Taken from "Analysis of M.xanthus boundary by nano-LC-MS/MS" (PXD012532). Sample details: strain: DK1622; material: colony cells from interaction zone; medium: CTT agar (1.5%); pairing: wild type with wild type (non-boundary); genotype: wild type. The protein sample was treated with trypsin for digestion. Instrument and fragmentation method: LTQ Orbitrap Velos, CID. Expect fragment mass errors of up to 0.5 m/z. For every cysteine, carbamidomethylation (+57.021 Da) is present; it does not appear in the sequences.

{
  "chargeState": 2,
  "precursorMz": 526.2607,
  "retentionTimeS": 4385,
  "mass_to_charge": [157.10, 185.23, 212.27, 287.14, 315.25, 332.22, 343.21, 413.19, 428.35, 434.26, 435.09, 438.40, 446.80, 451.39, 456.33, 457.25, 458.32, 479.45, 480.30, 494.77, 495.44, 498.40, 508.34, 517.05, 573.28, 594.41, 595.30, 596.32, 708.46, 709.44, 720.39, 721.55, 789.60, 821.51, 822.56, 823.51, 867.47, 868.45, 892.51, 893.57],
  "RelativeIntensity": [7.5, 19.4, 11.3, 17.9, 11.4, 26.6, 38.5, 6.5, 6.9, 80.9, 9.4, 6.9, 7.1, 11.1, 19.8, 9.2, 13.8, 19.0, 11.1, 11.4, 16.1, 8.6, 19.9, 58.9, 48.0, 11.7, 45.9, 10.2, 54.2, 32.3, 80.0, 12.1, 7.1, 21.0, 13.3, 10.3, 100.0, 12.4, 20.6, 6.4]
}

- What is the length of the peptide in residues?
  A total of 9 residues.

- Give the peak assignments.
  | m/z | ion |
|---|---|
| 343.21 | y3 |
| 458.32 | y4 |
| 573.28 | y5 |
| 287.14 | y5(2+) |
| 720.39 | y6 |
| 867.47 | y7 |
| 434.26 | y7(2+) |
| 185.23 | b2 |
| 332.22 | b3 |
| 479.45 | b4 |
| 594.41 | b5 |
| 315.25 | b3-NH3 |
| 451.39 | a4 |
| 517.05 | parent-H2O(2+) |
| 721.55 | y6+i |
| 868.45 | y7+i |

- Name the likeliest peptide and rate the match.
  ALFFDDPAR
Estimated probability: 0.99